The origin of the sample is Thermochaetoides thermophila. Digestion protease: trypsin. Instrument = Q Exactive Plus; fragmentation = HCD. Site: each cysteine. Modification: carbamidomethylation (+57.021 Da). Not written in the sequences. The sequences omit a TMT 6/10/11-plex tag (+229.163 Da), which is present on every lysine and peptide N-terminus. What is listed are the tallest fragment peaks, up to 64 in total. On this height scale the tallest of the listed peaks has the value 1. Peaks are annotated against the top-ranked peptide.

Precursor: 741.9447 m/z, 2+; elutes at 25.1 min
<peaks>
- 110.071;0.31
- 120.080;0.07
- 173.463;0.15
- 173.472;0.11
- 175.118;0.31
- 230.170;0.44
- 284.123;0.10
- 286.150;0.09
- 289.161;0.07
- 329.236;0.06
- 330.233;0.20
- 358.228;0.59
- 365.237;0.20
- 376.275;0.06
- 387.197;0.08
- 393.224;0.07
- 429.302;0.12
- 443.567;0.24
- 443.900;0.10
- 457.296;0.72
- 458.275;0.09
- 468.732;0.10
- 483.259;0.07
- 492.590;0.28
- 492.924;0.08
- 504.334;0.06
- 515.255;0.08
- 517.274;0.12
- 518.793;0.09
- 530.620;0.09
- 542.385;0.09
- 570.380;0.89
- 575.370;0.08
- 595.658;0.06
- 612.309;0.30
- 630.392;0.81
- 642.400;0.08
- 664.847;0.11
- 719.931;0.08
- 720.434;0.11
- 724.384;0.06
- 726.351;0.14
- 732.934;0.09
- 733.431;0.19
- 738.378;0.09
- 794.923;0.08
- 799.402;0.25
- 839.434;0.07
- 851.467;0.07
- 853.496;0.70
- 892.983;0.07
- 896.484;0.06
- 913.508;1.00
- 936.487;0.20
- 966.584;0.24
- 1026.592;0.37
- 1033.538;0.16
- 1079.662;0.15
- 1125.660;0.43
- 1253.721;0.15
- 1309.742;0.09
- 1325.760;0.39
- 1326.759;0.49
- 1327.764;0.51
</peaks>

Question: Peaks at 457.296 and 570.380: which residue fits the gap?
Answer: gap=113.084; residue=leucine or isoleucine (L/I); residue mass=113.084

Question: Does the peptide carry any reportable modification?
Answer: No, nothing to report.

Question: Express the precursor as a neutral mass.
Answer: 1481.875 Da. Working: subtract the proton mass 1.00728 from the m/z, then multiply by 2.

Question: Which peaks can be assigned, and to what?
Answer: y1 = 175.118, whole tag = 230.170, internal-PAD = 284.123, y2-NH3 = 286.150, a1 = 330.233, b1 = 358.228, y3-NH3 = 387.197, a2 = 429.302, b2 = 457.296, a3 = 542.385, b3 = 570.380, y5 = 630.392, p-H2O^2 = 732.934, p-NH3^2 = 733.431, b6 = 853.496, y8-NH3 = 896.484, y8 = 913.508, b7 = 966.584, y9 = 1026.592, b8 = 1079.662, y10 = 1125.660

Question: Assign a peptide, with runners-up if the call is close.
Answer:
* QVIPADILTQR - 0.99

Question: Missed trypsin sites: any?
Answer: Count: 0.

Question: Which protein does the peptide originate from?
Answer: Glycine cleavage system P protein (CTHT_0010930, G0S0R1, Chaetomium thermophilum), residues 112 to 122.